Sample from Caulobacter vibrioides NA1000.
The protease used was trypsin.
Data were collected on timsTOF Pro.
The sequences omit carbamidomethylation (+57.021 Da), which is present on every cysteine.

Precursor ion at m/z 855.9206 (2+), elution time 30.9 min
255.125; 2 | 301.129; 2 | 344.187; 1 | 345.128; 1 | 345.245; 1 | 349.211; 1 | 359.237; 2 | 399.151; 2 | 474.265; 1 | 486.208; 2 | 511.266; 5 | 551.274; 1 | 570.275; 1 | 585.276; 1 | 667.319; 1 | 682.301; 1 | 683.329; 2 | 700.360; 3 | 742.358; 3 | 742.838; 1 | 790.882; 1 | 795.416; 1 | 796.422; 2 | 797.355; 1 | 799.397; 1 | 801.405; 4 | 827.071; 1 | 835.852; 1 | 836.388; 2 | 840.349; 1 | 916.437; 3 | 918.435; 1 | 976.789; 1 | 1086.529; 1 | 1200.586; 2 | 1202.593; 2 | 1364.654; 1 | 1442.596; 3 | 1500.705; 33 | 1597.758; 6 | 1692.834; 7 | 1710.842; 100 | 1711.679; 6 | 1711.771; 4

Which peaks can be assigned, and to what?
359.237 y3 | 474.265 y4 | 700.360 y6 | 801.405 y7 | 916.437 y8 | 1086.529 y10 | 1200.586 y11 | 1500.705 y13 | 1597.758 y14 | 511.266 b4 | 795.416 b7 | 683.329 y6-NH3 | 790.882 y14-NH3(2+) | 1710.842 precursor | 486.208 int HYNA

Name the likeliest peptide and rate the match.
LPHYNAVDTPEDLAR
How sure: high, 99%
Alternatives: -